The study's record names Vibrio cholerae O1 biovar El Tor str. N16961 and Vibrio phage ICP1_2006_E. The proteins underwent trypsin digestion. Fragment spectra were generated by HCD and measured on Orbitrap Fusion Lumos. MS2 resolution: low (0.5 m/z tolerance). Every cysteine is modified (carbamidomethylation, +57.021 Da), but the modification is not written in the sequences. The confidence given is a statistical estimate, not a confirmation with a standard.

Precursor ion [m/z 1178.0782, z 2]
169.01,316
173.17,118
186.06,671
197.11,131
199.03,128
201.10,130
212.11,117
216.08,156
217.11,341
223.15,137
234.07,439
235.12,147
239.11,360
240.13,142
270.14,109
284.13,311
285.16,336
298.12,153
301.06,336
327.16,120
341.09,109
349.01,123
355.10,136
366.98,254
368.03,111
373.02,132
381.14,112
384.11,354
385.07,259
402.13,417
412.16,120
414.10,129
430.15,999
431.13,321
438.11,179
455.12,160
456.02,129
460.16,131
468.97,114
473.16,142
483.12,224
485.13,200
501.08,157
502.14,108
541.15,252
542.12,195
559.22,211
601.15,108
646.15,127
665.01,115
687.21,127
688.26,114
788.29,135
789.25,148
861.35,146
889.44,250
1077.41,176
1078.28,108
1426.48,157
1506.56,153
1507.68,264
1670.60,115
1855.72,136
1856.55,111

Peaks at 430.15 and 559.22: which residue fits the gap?
That is a gap of 129.07, so it matches glutamate (E) (residue mass 129.04).

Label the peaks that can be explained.
234.07 (y2) | 430.15 (y4) | 559.22 (y5) | 687.21 (y6) | 788.29 (y7) | 889.44 (y8) | 1506.56 (y14) | 186.06 (b2) | 301.06 (b3) | 402.13 (b4) | 501.08 (b5) | 216.08 (y2-H2O) | 217.11 (y2-NH3) | 412.16 (y4-H2O) | 169.01 (b2-NH3) | 284.13 (b3-NH3) | 384.11 (b4-H2O) | 483.12 (b5-H2O) | 541.15 (b6-NH3) | 473.16 (a5) | 431.13 (y4 isotope)

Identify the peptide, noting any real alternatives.
GQDTVGQYSETNSVTTKEPVSK, probability 99%

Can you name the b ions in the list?
b2, b3, b4 and b5.

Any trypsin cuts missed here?
The enzyme failed to cut after K17, giving a count of 1.